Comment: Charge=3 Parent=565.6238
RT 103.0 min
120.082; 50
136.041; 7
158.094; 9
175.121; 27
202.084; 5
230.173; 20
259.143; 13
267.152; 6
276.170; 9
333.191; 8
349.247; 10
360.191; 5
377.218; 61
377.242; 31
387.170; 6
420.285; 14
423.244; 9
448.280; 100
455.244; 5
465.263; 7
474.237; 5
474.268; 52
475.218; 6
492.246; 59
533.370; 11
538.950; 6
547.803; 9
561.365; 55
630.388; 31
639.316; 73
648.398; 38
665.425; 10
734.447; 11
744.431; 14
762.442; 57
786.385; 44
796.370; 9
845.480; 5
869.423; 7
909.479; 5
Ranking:
* [TMT6plex]-FAISNM[Oxidation]FFDTTR (prob. 0.99)
Modifications: a TMT 6/10/11-plex tag on the N-terminus and oxidation on M6
Formula: C74[13C]4H116N17[15N]O22S
Intensity explained: 85%
Protein: Tryptophanase (tnaA, Q24Q61)
Observed mass: 1693.850 Da
Identified fragments: y1 at 175.121 | y2 at 276.170 | y3 at 377.218 | y4 at 492.246 | y5 at 639.316 | y6 at 786.385 | b1 at 377.242 | b2 at 448.280 | b3 at 561.365 | b4 at 648.398 | b5 at 762.442 | b6 at 909.479 | y1-NH3 at 158.094 | y2-NH3 at 259.143 | y3-NH3 at 360.191 | y4-H2O at 474.237 | y4-NH3 at 475.218 | y7-CH4SO at 869.423 | b4-H2O at 630.388 | b5-H2O at 744.431 | b6-CH4SO at 845.480 | a1 at 349.247 | a2 at 420.285 | a3 at 533.370 | a5 at 734.447 | SN internal at 202.084 | imm(F) at 120.082 | cleaved tag at 230.173

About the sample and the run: Origin (species): Desulfitobacterium hafniense DCB-2. The sample: strain: DCB-2; material: cells; extract: OFF-Gel peptide fraction; fraction: 07. Enzymatic digestion was performed using trypsin. The instrument in this experiment was Orbitrap Fusion Lumos; ions were fragmented by HCD.